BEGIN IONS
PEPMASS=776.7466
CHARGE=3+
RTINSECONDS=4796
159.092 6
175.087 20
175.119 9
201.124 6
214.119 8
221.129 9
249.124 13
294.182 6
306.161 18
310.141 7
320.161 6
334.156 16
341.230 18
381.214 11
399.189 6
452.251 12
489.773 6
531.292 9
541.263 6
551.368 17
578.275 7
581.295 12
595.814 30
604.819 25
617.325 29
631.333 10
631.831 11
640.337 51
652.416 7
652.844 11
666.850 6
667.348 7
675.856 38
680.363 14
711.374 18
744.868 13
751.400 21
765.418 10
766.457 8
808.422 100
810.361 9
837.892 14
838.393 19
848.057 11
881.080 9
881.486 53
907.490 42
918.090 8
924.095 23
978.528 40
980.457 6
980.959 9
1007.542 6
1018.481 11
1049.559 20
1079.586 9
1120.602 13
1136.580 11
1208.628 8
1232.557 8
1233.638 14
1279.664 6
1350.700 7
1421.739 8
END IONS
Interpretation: RLAPITNDPTEAAAVGAVEASFK
Certainty: 0.99
Intensity explained: 62%; Bond coverage: 18 of 22; Observed mass: 2327.218 Da; Order not shown by the fragments: R1-A3, P4-I5, F22-K23
Annotated peaks:
y2: 294.182
y3: 381.214
y4: 452.251
y5: 581.295
y6: 680.363
y7: 751.400
y8: 808.422
y9: 907.490
y11: 1049.559
y12: 1120.602
b3: 341.230
b5: 551.368
b6: 652.416
b7: 766.457
b8: 881.486
b9^2: 489.773
b10: 1079.586
b11: 1208.628
b11^2: 604.819
b12: 1279.664
b12^2: 640.337
b13: 1350.700
b13^2: 675.856
b14: 1421.739
b14^2: 711.374
b10-H2O^2: 531.292
b11-H2O^2: 595.814
b12-H2O^2: 631.333
b13-H2O^2: 666.850
b13-NH3^2: 667.348
internal AAA: 214.119
internal PTEA: 399.189
internal PITND: 541.263
b12-H2O^2 iso1: 631.831

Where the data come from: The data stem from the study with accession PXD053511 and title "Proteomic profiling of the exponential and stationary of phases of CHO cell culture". organism=Cricetulus griseus. The sample: strain: CHO-K1GS (non-antibody producing); material: cell pellet; medium: CD FortiCHO with 4 mM L-glutamine; treatment: cycloheximide before harvest; dose: 100 µg/ml for 5 min; time: 96 h (exponential phase). Proteolytic enzyme: trypsin. Instrument: Orbitrap Eclipse (fragmentation by HCD).